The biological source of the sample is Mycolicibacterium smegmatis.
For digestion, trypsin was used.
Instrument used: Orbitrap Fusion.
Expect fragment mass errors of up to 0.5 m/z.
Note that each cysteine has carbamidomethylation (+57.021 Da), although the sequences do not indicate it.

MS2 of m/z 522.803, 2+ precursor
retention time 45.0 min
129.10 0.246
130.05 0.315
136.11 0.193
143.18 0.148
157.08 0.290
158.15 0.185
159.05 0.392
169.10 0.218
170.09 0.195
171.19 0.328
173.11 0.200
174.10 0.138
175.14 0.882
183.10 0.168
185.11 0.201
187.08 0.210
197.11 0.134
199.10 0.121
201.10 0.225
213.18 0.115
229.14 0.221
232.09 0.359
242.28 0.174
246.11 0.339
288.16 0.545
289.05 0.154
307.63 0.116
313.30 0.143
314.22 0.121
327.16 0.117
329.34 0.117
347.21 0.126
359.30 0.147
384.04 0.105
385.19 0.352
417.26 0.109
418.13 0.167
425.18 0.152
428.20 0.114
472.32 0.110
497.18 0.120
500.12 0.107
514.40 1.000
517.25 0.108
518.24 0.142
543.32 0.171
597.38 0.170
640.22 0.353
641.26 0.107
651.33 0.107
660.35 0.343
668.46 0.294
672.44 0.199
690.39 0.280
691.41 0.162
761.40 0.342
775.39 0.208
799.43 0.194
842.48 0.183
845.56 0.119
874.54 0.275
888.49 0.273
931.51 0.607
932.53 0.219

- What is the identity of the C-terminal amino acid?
  R (arginine).

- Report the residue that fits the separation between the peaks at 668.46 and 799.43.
  A gap of 130.97 fits methionine (M), residue mass 131.04.

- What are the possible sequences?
  RLDVLAMAR
Conf.: 99%
Also possible: n/a

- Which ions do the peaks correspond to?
  175.14 [y1] | 385.19 [b3] | 660.35 [y6] | 246.11 [y2] | 668.46 [b6] | 157.08 [y1-H2O] | 888.49 [y8] | 129.10 [a1] | 229.14 [y2-NH3] | 775.39 [y7] | 799.43 [b7] | 842.48 [a8] | 242.28 [a2] | 597.38 [b5] | 651.33 [b6-NH3]

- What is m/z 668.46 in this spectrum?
  m/z 668.46: b6, the first 6 residues (RLDVLA), charge 1+.

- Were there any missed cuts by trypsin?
  It contains 1, located after R1.